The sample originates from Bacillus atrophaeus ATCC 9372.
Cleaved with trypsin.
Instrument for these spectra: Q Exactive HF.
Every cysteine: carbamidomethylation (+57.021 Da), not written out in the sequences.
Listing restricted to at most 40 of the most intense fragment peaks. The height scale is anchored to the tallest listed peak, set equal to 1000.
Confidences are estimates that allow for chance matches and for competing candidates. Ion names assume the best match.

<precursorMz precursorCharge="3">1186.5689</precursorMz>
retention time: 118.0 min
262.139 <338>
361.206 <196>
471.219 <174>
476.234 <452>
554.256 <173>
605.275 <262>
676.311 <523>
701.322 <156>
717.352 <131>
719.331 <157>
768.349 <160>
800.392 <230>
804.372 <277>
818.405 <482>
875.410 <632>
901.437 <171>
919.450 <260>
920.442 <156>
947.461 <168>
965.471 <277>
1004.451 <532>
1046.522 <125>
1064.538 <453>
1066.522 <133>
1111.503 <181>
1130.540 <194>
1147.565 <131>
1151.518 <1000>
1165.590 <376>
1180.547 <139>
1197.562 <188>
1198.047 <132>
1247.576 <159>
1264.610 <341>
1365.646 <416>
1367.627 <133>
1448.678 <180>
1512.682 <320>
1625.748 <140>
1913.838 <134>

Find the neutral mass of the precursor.
Multiplying (m/z − 1.00728) by 3 gives a neutral mass of 3556.685 Da.

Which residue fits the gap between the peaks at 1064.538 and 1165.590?
A difference of 101.052 is observed; it matches threonine (T), residue mass 101.048.

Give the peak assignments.
y2 +DK 262.139; y3 +V 361.206; y4 +D 476.234; y5 +E 605.275; y6 +A 676.311; y7 +Q 804.372; y8 +A 875.410; y9 +E 1004.451; y10 +F 1151.518; y11 +L 1264.610; y12 +T 1365.646; y13 +M(+15.99) 1512.682; y14 +L 1625.748; y23++ 1247.576; b8 717.352; b9 +T 818.405; b10 +F 965.471; b11 +V 1064.538; b12 +T 1165.590; y13-CH4SO 1448.678; b9-H2O 800.392; b10-H2O 947.461; b11-H2O 1046.522; b12-H2O 1147.565; p-H2O+++ 1180.547; internal-PSASGA 471.219

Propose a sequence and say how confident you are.
1) FVPSASGATFVTPNPATGETLM(+15.99)TLFEAQAEDVDK (secure)

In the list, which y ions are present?
y2, y3, y4, y5, y6, y7, y8, y9, y10, y11, y12, y13, y14 and y23.

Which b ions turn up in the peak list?
b8, b9, b10, b11 and b12.

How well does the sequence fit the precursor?
With a calculated m/z of 1186.5713, the error comes to -2.0 ppm.

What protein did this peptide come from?
Aldehyde dehydrogenase (BATR1942_08325, A0ABM5LXD2), residues 28 to 61.